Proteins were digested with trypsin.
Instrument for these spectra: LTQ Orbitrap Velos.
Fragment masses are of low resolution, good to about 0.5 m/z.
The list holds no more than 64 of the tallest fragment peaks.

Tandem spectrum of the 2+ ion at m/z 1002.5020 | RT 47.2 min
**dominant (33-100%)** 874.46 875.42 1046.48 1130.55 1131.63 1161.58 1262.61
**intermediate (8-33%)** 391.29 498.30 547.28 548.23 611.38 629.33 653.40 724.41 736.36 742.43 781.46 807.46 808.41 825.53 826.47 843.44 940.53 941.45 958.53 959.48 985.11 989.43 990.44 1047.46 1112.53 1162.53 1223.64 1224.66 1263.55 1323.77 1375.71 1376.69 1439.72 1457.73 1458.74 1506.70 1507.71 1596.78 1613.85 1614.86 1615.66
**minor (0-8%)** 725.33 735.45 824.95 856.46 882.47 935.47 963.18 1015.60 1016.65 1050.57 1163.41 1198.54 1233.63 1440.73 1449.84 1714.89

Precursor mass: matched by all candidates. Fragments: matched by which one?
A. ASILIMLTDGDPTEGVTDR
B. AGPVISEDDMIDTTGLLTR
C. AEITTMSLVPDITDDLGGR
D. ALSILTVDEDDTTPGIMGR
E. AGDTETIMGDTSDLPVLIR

Best fit: A

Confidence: high
Marked peaks:
ion	m/z
y3	391.29
b5	498.30
y5	547.28
y5 M+1	548.23
b6-H2O	611.38
b6	629.33
b7-H2O	724.41
b7-H2O M+1	725.33
b7	742.43
b8-H2O	825.53
b8-H2O M+1	826.47
b8	843.44
y8-H2O	856.46
y8	874.46
y8 M+1	875.42
b9-H2O	940.53
b9-H2O M+1	941.45
b9	958.53
y9	989.43
y9 M+1	990.44
b10	1015.60
y10	1046.48
y10 M+1	1047.46
b11-H2O	1112.53
b11	1130.55
b11 M+1	1131.63
y11	1161.58
y11 M+1	1162.53
y12	1262.61
y12 M+1	1263.55
y13	1375.71
y13 M+1	1376.69
b14-H2O	1439.72
b14	1457.73
y14	1506.70
y14 M+1	1507.71
b16	1613.85
b16 M+1	1614.86